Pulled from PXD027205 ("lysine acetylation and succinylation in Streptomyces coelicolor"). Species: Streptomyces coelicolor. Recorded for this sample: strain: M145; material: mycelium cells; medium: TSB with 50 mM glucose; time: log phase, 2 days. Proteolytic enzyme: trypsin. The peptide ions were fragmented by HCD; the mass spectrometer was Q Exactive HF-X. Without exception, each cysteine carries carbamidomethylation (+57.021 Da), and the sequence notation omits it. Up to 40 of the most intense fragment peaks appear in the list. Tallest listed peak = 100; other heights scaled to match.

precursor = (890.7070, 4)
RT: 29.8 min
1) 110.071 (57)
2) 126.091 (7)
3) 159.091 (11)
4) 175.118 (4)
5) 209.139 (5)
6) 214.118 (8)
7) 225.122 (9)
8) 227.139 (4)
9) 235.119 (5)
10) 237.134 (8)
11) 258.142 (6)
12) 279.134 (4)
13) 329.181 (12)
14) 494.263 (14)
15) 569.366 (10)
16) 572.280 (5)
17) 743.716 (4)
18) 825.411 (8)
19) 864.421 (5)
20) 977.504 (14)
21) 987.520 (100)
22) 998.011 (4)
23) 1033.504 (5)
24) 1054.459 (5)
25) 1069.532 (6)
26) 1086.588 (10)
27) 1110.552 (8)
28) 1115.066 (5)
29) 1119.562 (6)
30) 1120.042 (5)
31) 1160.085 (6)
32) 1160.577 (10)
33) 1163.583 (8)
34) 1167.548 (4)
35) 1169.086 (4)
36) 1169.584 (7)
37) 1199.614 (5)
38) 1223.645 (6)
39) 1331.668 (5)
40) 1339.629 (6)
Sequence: [Acetyl]-TVNPTHTALWPAPHASGAVDATVHVPGSK[Acetyl]SVTNR (prob. 90%)
Modifications: acetylation on the N-terminus and acetylation on K29; Elemental formula: C156H243N47O49; Mass error: +0.6 ppm; Explained intensity: 86%; Bond coverage: 10 of 33; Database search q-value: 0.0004; Protein: 3-phosphoshikimate 1-carboxyvinyltransferase 1 (aroA1, Q9K4A7); Residues: 2-35; Organism: Streptomyces coelicolor; Residues whose order the peaks leave open: T1-A8, P11-A12, P13-H14, A15-D20, A21-V23, P26-N33
Marked peaks:
mz,ion
110.071,Imm-H
126.091,Imm-K(ac)-NH3
159.091,Imm-W
175.118,y1
209.139,internal VH-CO
214.118,internal VN
225.122,b2-H2O
235.119,internal PH
237.134,internal VH
258.142,internal SK[Acetyl]
329.181,a3
494.263,y9++
743.716,y22+++
825.411,b24+++
864.421,b8
977.504,b9
987.520,y9
998.011,y20++
1033.504,b20++
1086.588,y10
1110.552,b22-H2O++
1115.066,y22++
1160.085,b23-H2O++
1160.577,b23-NH3++
1163.583,b10
1169.086,b23++
1169.584,b23++ isotope
1223.645,y11
1331.668,b12